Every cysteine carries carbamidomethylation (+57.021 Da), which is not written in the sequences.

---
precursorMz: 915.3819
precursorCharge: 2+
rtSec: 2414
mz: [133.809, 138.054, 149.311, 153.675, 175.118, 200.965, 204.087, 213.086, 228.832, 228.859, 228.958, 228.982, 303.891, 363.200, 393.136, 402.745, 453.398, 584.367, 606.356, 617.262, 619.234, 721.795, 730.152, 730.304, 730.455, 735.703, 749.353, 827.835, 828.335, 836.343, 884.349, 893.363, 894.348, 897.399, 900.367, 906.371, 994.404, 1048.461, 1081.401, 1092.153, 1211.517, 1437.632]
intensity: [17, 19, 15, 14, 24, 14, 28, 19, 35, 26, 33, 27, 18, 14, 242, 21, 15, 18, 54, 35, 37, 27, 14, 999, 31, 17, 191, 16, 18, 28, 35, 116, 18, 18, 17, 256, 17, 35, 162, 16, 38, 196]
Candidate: GTPDPEYPSDSNQSGTR with a sodium ion in place of a proton (+21.982 Da); the site is not settled
How sure: possible
Annotation: {"y1": 175.118, "b4": 393.136, "b6": 619.234, "y7": 749.353, "y15-NH3^2+": 827.835, "y15-NH3^2+ isotope": 828.335, "y15^2+": 836.343, "p-H2O^2+": 906.371, "y10": 1048.461, "b10": 1081.401, "y11": 1211.517, "y13": 1437.632}

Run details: Experimental condition: strain: C57BL/6J; material: feces; treatment: 20% casein protein diet. Digested with trypsin. Spectra from Q Exactive HF, fragmentation method HCD.